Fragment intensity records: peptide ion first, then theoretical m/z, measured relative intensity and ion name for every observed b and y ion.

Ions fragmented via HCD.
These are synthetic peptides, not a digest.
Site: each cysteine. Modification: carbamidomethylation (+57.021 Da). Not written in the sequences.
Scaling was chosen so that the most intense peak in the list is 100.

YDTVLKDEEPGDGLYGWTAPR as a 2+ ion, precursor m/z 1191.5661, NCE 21
1020.53	2	y9
1052.52	1	y19 2+
1093.50	2	b9
1192.57	100	y11
1289.63	2	y12
1362.61	1	b12

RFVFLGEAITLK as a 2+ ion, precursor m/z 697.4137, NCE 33
147.11	61	y1
260.20	51	y2
304.18	1	b2
360.71	3	b6 2+
361.24	53	y3
403.25	4	b3
425.23	17	b7 2+
460.75	25	b8 2+
474.33	9	y4
517.30	3	b9 2+
545.37	12	y5
550.31	9	b4
567.82	35	b10 2+
663.40	23	b5
720.42	13	b6
731.43	7	y7
844.51	3	y8
849.46	70	b7
920.50	100	b8
991.58	2	y9
1033.58	57	b9
1134.63	54	b10
1237.72	5	y11
1247.71	28	b11

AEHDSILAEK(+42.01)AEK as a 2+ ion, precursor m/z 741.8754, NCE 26
147.11	5	y1
201.09	2	b2
276.16	4	y2
338.15	14	b3
347.19	5	y3
453.17	14	b4
517.30	7	y4
540.20	9	b5
568.78	2	b10 2+
641.84	100	y11 2+
646.34	7	y5
653.29	14	b6
706.36	7	y12 2+
717.38	18	y6
766.37	12	b7
830.46	29	y7
837.41	5	b8
943.55	9	y8
966.45	5	b9
1030.58	24	y9
1136.56	5	b10
1145.60	27	y10
1207.60	5	b11
1282.66	3	y11
1336.64	5	b12

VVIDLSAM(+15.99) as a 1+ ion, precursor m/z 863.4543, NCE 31
166.05	47	y1
199.14	87	b2
237.09	52	y2
312.23	14	b3
324.12	40	y3
427.26	100	b4
437.21	20	y4
540.34	9	b5
552.23	8	y5

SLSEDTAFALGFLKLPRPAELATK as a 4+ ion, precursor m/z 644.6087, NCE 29
147.11	6	y1
201.12	42	b2
248.16	5	y2
288.16	6	b3
432.28	4	y4
491.79	2	y9 2+
514.31	4	y14 3+
548.33	7	y10 2+
552.01	5	y15 3+
575.69	5	y16 3+
612.38	6	y11 2+
624.71	10	y17 3+
648.39	7	y18 3+
668.92	6	y12 2+
682.07	12	y19 3+
720.41	23	y20 3+
729.41	2	y7
742.45	9	y13 2+
763.43	15	y21 3+
770.96	47	y14 2+
792.44	100	y22 3+
827.51	30	y15 2+
863.02	35	y16 2+
936.56	36	y17 2+
972.08	14	y18 2+
982.57	5	y9
1022.60	5	y19 2+
1080.11	9	y20 2+
1095.65	2	y10
1223.75	1	y11

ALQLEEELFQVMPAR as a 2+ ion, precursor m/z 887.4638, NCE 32
175.12	24	y1
185.13	34	b2
313.19	67	b3
343.21	100	y3
426.27	21	b4
474.25	71	y4
555.31	7	b5
573.32	29	y5
684.36	15	b6
701.38	44	y6
813.40	22	b7
848.44	76	y7
926.48	18	b8
961.53	41	y8
1073.55	20	b9
1090.57	38	y9
1219.61	61	y10
1348.66	52	y11
1461.74	32	y12

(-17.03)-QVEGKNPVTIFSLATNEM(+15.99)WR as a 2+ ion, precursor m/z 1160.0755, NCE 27
175.12	14	y1
361.20	4	y2
397.17	4	b4
508.23	8	y3
525.27	48	b5
637.28	7	y4
639.31	100	b6
736.36	6	b7
751.32	12	y5
835.43	30	b8
852.37	21	y6
923.40	38	y7
936.48	14	b9
961.99	4	y16 2+
990.50	14	y17 2+
1036.49	14	y8
1049.56	28	b10
1055.03	4	y18 2+
1123.52	43	y9
1196.63	12	b11
1270.59	61	y10
1383.67	21	y11
1396.75	4	b13
1467.78	4	b14
1484.72	35	y12
1583.79	5	y13
1680.84	50	y14
1682.87	13	b16
1794.88	13	y15

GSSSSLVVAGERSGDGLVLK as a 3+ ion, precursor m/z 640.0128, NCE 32
145.06	17	b2
147.11	26	y1
232.09	1	b3
260.20	35	y2
359.27	7	y3
406.16	1	b5
472.78	4	y9 2+
519.24	2	b6
529.37	18	y5
565.81	22	y11 2+
601.33	42	y12 2+
650.86	98	y13 2+
700.40	100	y14 2+
756.94	49	y15 2+
788.45	3	y8
800.46	52	y16 2+
843.97	38	y17 2+
887.49	25	y18 2+
1130.62	4	y11
1201.65	7	y12
1300.72	4	y13

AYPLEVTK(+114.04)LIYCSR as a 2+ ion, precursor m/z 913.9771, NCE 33
175.12	8	y1
235.11	10	b2
262.15	9	y2
332.16	16	b3
422.18	25	y3
574.29	9	b5
577.80	7	y8 2+
585.24	70	y4
627.34	7	y9 2+
673.36	7	b6
698.33	52	y5
796.93	46	y12 2+
811.41	65	y6
878.46	5	y13 2+
1053.55	43	y7
1154.60	100	y8
1253.67	54	y9
1382.71	52	y10
1495.79	16	y11
1592.85	23	y12

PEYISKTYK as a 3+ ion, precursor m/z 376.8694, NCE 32
147.11	63	y1
227.10	100	b2
270.16	2	y4 2+
310.18	45	y2
313.68	4	y5 2+
370.22	4	y6 2+
390.17	68	b3
411.22	53	y3
451.75	5	y7 2+
503.25	6	b4
539.32	17	y4
626.35	52	y5
739.43	20	y6

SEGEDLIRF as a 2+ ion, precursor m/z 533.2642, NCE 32
166.09	24	y1
217.08	27	b2
274.10	7	b3
322.19	14	y2
435.27	12	y3
548.36	17	y4
663.38	28	y5
792.43	11	y6
849.45	100	y7
900.44	3	b8

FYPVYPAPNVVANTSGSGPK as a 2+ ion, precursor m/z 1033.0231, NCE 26
311.14	8	b2
408.19	9	b3
507.26	18	b4
614.32	9	y13 2+
670.32	13	b5
698.36	25	y15 2+
747.36	2	y8
779.90	35	y16 2+
818.40	3	y9
838.41	3	b7
877.96	70	y18 2+
917.47	5	y10
959.49	5	y19 2+
1130.58	2	y12
1227.63	24	y13
1298.67	3	y14
1395.72	100	y15
1558.79	15	y16
1657.85	3	y17
1754.91	2	y18